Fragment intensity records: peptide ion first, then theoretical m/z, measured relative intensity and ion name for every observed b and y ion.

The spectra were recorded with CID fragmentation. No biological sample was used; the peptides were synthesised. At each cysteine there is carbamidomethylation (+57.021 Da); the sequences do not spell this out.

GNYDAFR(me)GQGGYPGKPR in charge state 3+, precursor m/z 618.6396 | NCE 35
	m/z 229.148 I 20 (y4++)
	m/z 272.172 I 50 (y2)
	m/z 277.674 I 360 (y5++)
	m/z 335.135 I 40 (b3)
	m/z 359.206 I 50 (y6++)
	m/z 387.716 I 30 (y7++)
	m/z 400.267 I 30 (y3)
	m/z 416.227 I 80 (y8++)
	m/z 419.696 I 30 (b7++)
	m/z 448.206 I 30 (b8++)
	m/z 450.162 I 40 (b4)
	m/z 457.288 I 140 (y4)
	m/z 480.257 I 30 (y9++)
	m/z 508.767 I 60 (y10++)
	m/z 512.236 I 50 (b9++)
	m/z 521.199 I 60 (b5)
	m/z 540.747 I 30 (b10++)
	m/z 554.341 I 999 (y5)
	m/z 569.257 I 90 (b11++)
	m/z 593.826 I 250 (y11++)
	m/z 650.789 I 190 (b12++)
	m/z 667.360 I 350 (y12++)
	m/z 668.267 I 60 (b6)
	m/z 699.315 I 20 (b13++)
	m/z 702.878 I 579 (y13++)
	m/z 717.404 I 50 (y6)
	m/z 760.392 I 799 (y14++)
	m/z 774.426 I 40 (y7)
	m/z 791.873 I 20 (b15++)
	m/z 831.447 I 160 (y8)
	m/z 838.384 I 40 (b7)
	m/z 840.400 I 30 (b16++)
	m/z 841.924 I 729 (y15++)
	m/z 895.406 I 10 (b8)
	m/z 959.506 I 20 (y9)
	m/z 1016.527 I 30 (y10)
	m/z 1023.464 I 50 (b9)
	m/z 1080.486 I 20 (b10)
	m/z 1137.507 I 50 (b11)
	m/z 1300.571 I 150 (b12)

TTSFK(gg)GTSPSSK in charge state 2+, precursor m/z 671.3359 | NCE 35
	m/z 203.103 I 10 (b2)
	m/z 234.145 I 30 (y2)
	m/z 321.177 I 20 (y3)
	m/z 418.230 I 290 (y4)
	m/z 419.209 I 130 (b7++)
	m/z 453.238 I 60 (y8++)
	m/z 505.262 I 270 (y5)
	m/z 526.772 I 210 (y9++)
	m/z 554.767 I 10 (b10++)
	m/z 570.288 I 420 (y10++)
	m/z 598.283 I 40 (b11++)
	m/z 606.309 I 90 (y6)
	m/z 620.812 I 120 (y11++)
	m/z 663.331 I 999 (y7)
	m/z 679.341 I 90 (b5)
	m/z 736.362 I 30 (b6)
	m/z 837.410 I 110 (b7)
	m/z 905.469 I 200 (y8)
	m/z 924.442 I 190 (b8)
	m/z 1021.495 I 10 (b9)
	m/z 1052.537 I 80 (y9)
	m/z 1108.527 I 30 (b10)
	m/z 1139.569 I 80 (y10)
	m/z 1195.559 I 30 (b11)

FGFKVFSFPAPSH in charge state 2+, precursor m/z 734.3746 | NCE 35
	m/z 243.109 I 40 (y2)
	m/z 328.164 I 10 (y6++)
	m/z 340.162 I 689 (y3)
	m/z 352.166 I 90 (b3)
	m/z 371.680 I 20 (y7++)
	m/z 411.199 I 90 (y4)
	m/z 445.214 I 20 (y8++)
	m/z 480.261 I 220 (b4)
	m/z 480.753 I 80 (b8++)
	m/z 508.251 I 879 (y5)
	m/z 529.279 I 10 (b9++)
	m/z 558.795 I 190 (y10++)
	m/z 564.797 I 20 (b10++)
	m/z 579.329 I 549 (b5)
	m/z 613.324 I 60 (b11++)
	m/z 632.330 I 170 (y11++)
	m/z 655.320 I 460 (y6)
	m/z 660.840 I 130 (y12++)
	m/z 726.397 I 240 (b6)
	m/z 742.352 I 170 (y7)
	m/z 813.429 I 320 (b7)
	m/z 889.420 I 999 (y8)
	m/z 960.498 I 899 (b8)
	m/z 988.489 I 599 (y9)
	m/z 1057.551 I 60 (b9)
	m/z 1116.584 I 60 (y10)
	m/z 1128.588 I 779 (b10)
	m/z 1225.641 I 50 (b11)
	m/z 1312.672 I 270 (b12)

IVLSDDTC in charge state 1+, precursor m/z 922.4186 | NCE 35
	m/z 280.096 I 30 (y2)
	m/z 326.244 I 30 (b3)
	m/z 395.123 I 40 (y3)
	m/z 413.276 I 40 (b4)
	m/z 510.150 I 100 (y4)
	m/z 528.303 I 130 (b5)
	m/z 597.182 I 490 (y5)
	m/z 643.330 I 330 (b6)
	m/z 710.266 I 999 (y6)
	m/z 744.377 I 819 (b7)
	m/z 809.335 I 30 (y7)

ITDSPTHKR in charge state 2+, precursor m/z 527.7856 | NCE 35
	m/z 175.119 I 150 (y1)
	m/z 215.139 I 120 (b2)
	m/z 271.164 I 30 (y4++)
	m/z 303.214 I 250 (y2)
	m/z 319.690 I 70 (y5++)
	m/z 330.166 I 60 (b3)
	m/z 363.206 I 989 (y6++)
	m/z 417.198 I 90 (b4)
	m/z 420.720 I 539 (y7++)
	m/z 440.273 I 140 (y3)
	m/z 471.244 I 999 (y8++)
	m/z 514.251 I 60 (b5)
	m/z 541.320 I 70 (y4)
	m/z 615.298 I 20 (b6)
	m/z 638.373 I 519 (y5)
	m/z 725.405 I 380 (y6)
	m/z 752.357 I 60 (b7)
	m/z 840.432 I 500 (y7)
	m/z 880.452 I 190 (b8)
	m/z 941.480 I 70 (y8)